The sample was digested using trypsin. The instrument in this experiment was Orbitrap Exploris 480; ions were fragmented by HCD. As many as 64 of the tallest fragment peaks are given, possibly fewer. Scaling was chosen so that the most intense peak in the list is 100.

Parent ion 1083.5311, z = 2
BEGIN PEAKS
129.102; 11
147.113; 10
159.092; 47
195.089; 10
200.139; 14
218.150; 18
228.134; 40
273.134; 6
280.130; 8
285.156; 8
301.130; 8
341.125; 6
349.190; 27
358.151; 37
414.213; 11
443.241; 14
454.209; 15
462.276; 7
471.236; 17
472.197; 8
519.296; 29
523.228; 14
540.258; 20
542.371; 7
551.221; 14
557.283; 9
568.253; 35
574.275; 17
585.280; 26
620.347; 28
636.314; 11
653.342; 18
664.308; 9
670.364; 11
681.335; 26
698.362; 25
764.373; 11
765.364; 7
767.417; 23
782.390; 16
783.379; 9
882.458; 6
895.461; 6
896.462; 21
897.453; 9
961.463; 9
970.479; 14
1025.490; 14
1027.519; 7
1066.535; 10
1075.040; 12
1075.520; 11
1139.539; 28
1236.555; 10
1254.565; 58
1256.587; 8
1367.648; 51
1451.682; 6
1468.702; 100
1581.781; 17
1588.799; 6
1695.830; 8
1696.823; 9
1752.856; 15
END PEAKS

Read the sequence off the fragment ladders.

The neutral mass of the precursor (m/z 1083.5311, 2+) is 2165.048 Da.

From the C-terminus, the y series, with water plus one proton (19.018) as its origin:
y1 147.113: +128.095 = K
y2 218.150: +71.037 = A
y3 349.190: +131.040 = M
y4 462.276: +113.086 = L/I
y5 519.296: +57.020 = G
y6 620.347: +101.051 = T
y7 767.417: +147.070 = F
y8 896.462: +129.045 = E
y9 1025.490: +129.028 = E
y10 1139.539: +114.049 = N
y11 1254.565: +115.026 = D
y12 1367.648: +113.083 = L/I
y13 1468.702: +101.054 = T
y14 1581.781: +113.079 = L/I
y15 1695.830: +114.049 = N
y16 1752.856: +57.026 = G
How far from the last y ion to MH+? 413.20 = an unassigned stretch

b series from the N-terminal end, starting value H+ (1.007):
b2 228.134: +227.127 = a mass that would fit A + R, or L/I + N, or Q + V
b3 414.213: +186.079 = W
b4 471.236: +57.023 = G
b5 585.280: +114.044 = N
b6 698.362: +113.082 = L/I
b? 1027.519: +329.157 = an unassigned stretch

The steps fix [gap 227.127]WGNLTLDNEEFTGLMAK, where a mass stands for residues that they leave open. Read L as L or I.

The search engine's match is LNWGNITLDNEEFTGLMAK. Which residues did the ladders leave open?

Gap 227.127 -> LN (227.127)
Whole peptide: calculated 2165.046 Da, measured 2165.048.

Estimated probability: 0.99
Fragment assignments:
* 129.102 = y1-18
* 147.113 = y1
* 159.092 = immonium W
* 200.139 = a2
* 218.150 = y2
* 228.134 = b2
* 273.134 = int(NW-28)
* 285.156 = int(GNI)
* 301.130 = int(NW)
* 349.190 = y3
* 358.151 = int(NWG)
* 414.213 = b3
* 443.241 = a4
* 454.209 = b4-17
* 462.276 = y4
* 471.236 = b4
* 472.197 = int(NWGN)
* 519.296 = y5
* 557.283 = a5
* 568.253 = b5-17
* 585.280 = b5
* 620.347 = y6
* 670.364 = a6
* 681.335 = b6-17
* 698.362 = b6
* 767.417 = y7
* 782.390 = b7-17
* 895.461 = b8-17
* 896.462 = y8
* 961.463 = y17-17^2+
* 1025.490 = y9
* 1027.519 = b9
* 1139.539 = y10
* 1236.555 = y11-18
* 1254.565 = y11
* 1367.648 = y12
* 1451.682 = y13-17
* 1468.702 = y13
* 1581.781 = y14
* 1695.830 = y15
* 1696.823 = y15 13C
* 1752.856 = y16